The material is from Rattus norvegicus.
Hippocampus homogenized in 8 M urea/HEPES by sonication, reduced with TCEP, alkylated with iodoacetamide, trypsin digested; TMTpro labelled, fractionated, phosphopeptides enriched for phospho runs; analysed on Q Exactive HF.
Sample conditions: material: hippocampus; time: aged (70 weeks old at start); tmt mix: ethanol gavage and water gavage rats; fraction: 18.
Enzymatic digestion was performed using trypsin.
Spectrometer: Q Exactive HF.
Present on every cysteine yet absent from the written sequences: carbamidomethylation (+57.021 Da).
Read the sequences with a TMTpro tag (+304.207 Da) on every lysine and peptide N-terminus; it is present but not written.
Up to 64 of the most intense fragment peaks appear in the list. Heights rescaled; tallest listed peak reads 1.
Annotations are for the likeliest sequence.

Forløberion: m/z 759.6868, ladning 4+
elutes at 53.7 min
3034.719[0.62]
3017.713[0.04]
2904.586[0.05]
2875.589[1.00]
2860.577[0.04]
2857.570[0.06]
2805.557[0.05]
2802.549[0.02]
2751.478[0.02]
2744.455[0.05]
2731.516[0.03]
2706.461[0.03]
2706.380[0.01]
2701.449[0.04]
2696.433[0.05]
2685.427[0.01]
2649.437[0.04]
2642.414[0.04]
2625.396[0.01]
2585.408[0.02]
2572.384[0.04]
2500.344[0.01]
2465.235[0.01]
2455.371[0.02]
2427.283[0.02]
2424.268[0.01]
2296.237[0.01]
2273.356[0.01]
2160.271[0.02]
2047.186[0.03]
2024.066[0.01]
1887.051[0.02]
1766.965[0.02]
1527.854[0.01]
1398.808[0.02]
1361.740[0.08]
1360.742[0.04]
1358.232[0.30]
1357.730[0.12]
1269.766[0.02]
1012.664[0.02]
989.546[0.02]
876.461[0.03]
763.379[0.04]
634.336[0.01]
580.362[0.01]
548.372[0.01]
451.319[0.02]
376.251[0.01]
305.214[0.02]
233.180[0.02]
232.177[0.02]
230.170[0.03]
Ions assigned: y1 = 451.319; y2 = 580.362; y3 = 1012.664; y5 = 1269.766; y6 = 1398.808; y7 = 1527.854; y9 = 2047.186; y10 = 2160.271; y11 = 2273.356; b1 = 376.251; b3 = 634.336; b4 = 763.379; b5 = 876.461; b6 = 989.546; b10 = 1766.965; b12 = 2024.066; b14 = 2585.408; whole tag = 305.214
Top hit: AEEELLSKEEQEKEK [fairly high]
PTMs: only the fixed ones; Monoisotopic mass: 3034.7180 Da; Precursor mass error: +0.0 ppm; Cleavages seen: 11 of 14; Species: Rattus norvegicus